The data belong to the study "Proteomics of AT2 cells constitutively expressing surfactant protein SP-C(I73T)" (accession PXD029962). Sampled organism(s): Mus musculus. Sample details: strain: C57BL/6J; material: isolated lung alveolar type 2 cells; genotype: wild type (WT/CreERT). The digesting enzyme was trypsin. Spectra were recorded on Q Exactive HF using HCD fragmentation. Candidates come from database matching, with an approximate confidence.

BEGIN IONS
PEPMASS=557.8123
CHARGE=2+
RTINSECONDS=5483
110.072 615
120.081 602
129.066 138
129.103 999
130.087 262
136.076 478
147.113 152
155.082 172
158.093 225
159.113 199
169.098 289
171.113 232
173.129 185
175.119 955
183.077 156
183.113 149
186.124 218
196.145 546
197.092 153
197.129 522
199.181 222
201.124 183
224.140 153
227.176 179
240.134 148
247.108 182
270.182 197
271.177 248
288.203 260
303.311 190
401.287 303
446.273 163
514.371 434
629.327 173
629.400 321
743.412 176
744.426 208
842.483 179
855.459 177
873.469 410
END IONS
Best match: QLEDDLLLR
Estimated confidence: 99%
PTMs: none
Formula: C48H83N13O17
Theoretical neutral mass: 1113.6030 Da
Matched intensity: 31%
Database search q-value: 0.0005
Identified fragments: 158.09 is y_1-NH3, 175.12 is y_1, 224.14 is b_2-H2O, 271.18 is y_2-NH3, 288.20 is y_2, 401.29 is y_3, 514.37 is y_4, 629.40 is y_5, 744.43 is y_6, 855.46 is y_7-H2O, 873.47 is y_7